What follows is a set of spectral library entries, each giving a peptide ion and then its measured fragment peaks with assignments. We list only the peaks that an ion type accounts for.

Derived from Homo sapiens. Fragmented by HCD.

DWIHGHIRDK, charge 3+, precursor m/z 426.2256
110.072	48	imm(H)
129.103	11	y1-H2O
130.087	7	y1-NH3
147.113	6	y1
159.092	14	imm(W)
167.093	7	int HG-CO
195.089	37	int HG
223.156	12	int IH-CO
251.151	51	int IH
262.141	4	y2
274.120	94	a2
284.104	34	b2-H2O
302.115	33	b2
308.173	11	int IHG
332.149	3	int HGH
334.697	4	y5^2+
354.203	4	y6-H2O^2+
363.208	15	y6^2+
401.215	3	y3-NH3
418.242	9	y3
422.732	20	y7-H2O^2+
431.738	76	y7^2+
437.232	3	int WIH
445.232	3	int IHGH
464.276	6	int GHIR
479.275	4	y8-H2O^2+
488.280	34	y8^2+
499.752	2	b8-NH3^2+
513.319	4	y4-H2O
514.303	5	y4-NH3
522.279	5	int HIRD
531.327	22	y4
581.317	2	y9^2+
650.376	4	y5-H2O
651.364	4	y5-NH3
668.386	26	y5
707.397	12	y6-H2O
708.386	12	y6-NH3
725.408	100	y6
862.468	8	y7
ID confidence: 99%

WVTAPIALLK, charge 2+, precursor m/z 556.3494
86.096	70	imm(L/I)
129.102	5	y1-H2O
147.112	13	y1
159.091	52	imm(W)
185.128	4	int IA
258.159	100	a2
260.196	6	y2
282.181	7	int API
286.154	22	b2
327.731	6	y6^2+
353.218	3	int APIA
373.277	5	y3
395.264	13	int PIAL
444.314	5	y4
547.828	4	prec-NH3^2+
654.451	46	y6
725.484	17	y7
826.536	84	y8
925.599	6	y9
ID confidence: 99%

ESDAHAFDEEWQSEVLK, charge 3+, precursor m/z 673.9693
110.071	17	imm(H)
120.081	32	imm(F)
129.102	49	y1-H2O
130.086	27	y1-NH3
147.112	61	y1
159.091	100	imm(W)
199.071	6	b2-H2O
217.081	17	b2
260.196	20	y2
316.148	12	int SEV
359.264	13	y3
522.192	17	b5-H2O
540.202	11	b5
575.339	72	y5
593.226	31	b6-H2O
611.245	5	b6
685.384	11	y6-H2O
686.374	37	y6-NH3
703.398	58	y6
740.293	20	b7-H2O
758.303	6	b7
855.323	34	b8-H2O
873.330	10	b8
889.476	51	y7
984.365	26	b9-H2O
1002.379	22	b9
1018.517	6	y8
1113.408	45	b10-H2O
1131.414	38	b10
ID confidence: 99%

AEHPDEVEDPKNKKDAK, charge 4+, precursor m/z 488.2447
129.102	59	y1-H2O
130.086	9	y1-NH3
147.113	17	y1
173.092	9	a2
185.092	4	int PD-CO
200.140	4	y2-H2O
201.087	5	b2
201.123	4	y2-NH3
213.087	8	int PD
217.082	5	int DE-CO
218.150	43	y2
226.155	13	int PK
227.066	6	int DE-H2O
235.119	4	int HP
243.145	5	int KN
245.077	6	int DE
249.099	6	int EH-H2O
267.109	13	int EH
275.617	5	b5^2+
310.191	28	y8^3+
320.136	9	b3-H2O
333.177	10	y3
338.146	40	b3
340.138	4	b6^2+
340.198	3	int PKN
342.130	15	int PDE
416.256	10	y7^2+
441.199	4	int PDEV
455.777	19	y8-H2O^2+
461.272	7	y4
464.783	100	y8^2+
468.293	4	int PKNK
479.190	10	int EHPD
486.267	3	int NKKD
522.296	9	y9^2+
538.278	5	y14^3+
550.227	15	b5
577.813	11	y10-H2O^2+
586.817	14	y10^2+
589.368	6	y5
596.389	3	int PKNKK
636.349	4	y11^2+
651.274	11	a6
679.268	58	b6
685.269	12	int PDEVED
685.400	4	y6-H2O
703.412	19	y6
711.416	15	int PKNKKD
750.344	4	a7
758.385	4	y13^2+
778.337	19	b7
806.911	7	y14^2+
831.504	7	y7
907.377	3	b8
928.558	12	y8
1022.405	7	b9
ID confidence: 99%

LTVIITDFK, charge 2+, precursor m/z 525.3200
120.081	30	imm(F)
129.103	29	y1-H2O
130.087	12	y1-NH3
147.113	24	y1
173.129	18	int TV-CO
183.113	2	int TV-H2O
185.165	30	int VI-CO
187.145	66	a2
197.129	50	b2-H2O
199.181	9	int II-CO
201.124	17	int TV
213.160	21	int VI
215.140	53	b2
217.082	2	int TD
227.176	9	int II
276.172	8	y2-H2O
294.182	70	y2
296.197	56	b3-H2O
312.156	5	int ITD-H2O
314.208	18	b3
326.245	3	int VII
330.166	11	int ITD
364.151	5	int TDF
399.297	5	a4
409.209	21	y3
409.282	4	b4-H2O
427.292	11	b4
443.252	7	int IITD
477.237	6	int ITDF
492.247	4	y4-H2O
510.258	57	y4
605.329	5	y5-H2O
623.342	97	y5
718.414	2	y6-H2O
736.425	100	y6
817.483	2	y7-H2O
835.494	96	y7
936.541	42	y8
ID confidence: 99%

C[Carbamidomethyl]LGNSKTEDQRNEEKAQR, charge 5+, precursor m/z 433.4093
133.043	39	a1
171.113	3	int LG
175.119	11	y1
216.134	12	int SK
243.144	4	y4-NH3^2+
251.658	4	y4^2+
285.168	2	y2-H2O
303.178	10	y2
307.173	22	y5-H2O^2+
316.179	9	y5^2+
374.215	48	y3
386.871	100	y9^3+
501.911	9	y12^3+
502.310	15	y4
528.251	15	int QRNE
544.608	9	y13^3+
571.294	15	y9-NH3^2+
573.619	5	y14^3+
573.953	10	y14^3+ isotope
579.803	39	y9^2+
630.641	21	y16^3+
637.317	4	y10^2+
701.837	9	y11^2+
743.854	4	y12-NH3^2+
752.357	41	y12^2+
ID confidence: 99%